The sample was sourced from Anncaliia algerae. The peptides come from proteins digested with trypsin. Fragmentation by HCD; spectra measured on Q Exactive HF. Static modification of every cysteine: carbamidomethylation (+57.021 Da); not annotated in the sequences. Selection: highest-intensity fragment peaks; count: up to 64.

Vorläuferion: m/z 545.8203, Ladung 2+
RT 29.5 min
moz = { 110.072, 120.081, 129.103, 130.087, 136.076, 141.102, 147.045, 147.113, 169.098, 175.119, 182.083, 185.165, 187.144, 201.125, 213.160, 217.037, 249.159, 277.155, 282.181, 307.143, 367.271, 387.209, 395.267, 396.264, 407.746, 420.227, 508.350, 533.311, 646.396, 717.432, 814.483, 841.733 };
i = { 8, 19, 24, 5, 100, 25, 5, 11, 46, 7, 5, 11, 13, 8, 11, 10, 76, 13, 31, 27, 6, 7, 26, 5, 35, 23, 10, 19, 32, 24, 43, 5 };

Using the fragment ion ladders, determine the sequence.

Neutral mass 1089.626 Da (precursor m/z 545.8203, 2+).

y ladder, starting at 19.018 for water plus a proton, read from the C-terminus:
y1 147.113: +128.095 = K
y2 307.143: +160.030 = C(+57.02)
y3 420.227: +113.084 = L/I
y4 533.311: +113.084 = L/I
y5 646.396: +113.085 = L/I
y6 717.432: +71.036 = A
y7 814.483: +97.051 = P
From: last y ion; to: whole peptide (MH+); difference: 276.15 = a gap that fits L/I + Y (order open)

From these steps alone: [276.15]PALLLCK. L = Leu or Ile.

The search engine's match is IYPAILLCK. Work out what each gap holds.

The gap of 276.15 is IY, calculated 276.147.
Whole peptide: calculated 1089.626 Da, measured 1089.626.

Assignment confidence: near certain
Fragment matches: [(136.076, "immonium Y"), (249.159, "a2"), (169.098, "int. PA"), (814.483, "y7"), (407.746, "y7^2+"), (646.396, "y5"), (282.181, "int. PAI"), (307.143, "y2"), (395.267, "int. PAIL"), (141.102, "int. PA-CO"), (717.432, "y6"), (129.103, "y1-H2O"), (420.227, "y3"), (533.311, "y4"), (277.155, "b2"), (147.113, "y1"), (508.350, "int. PAILL"), (130.087, "y1-NH3")]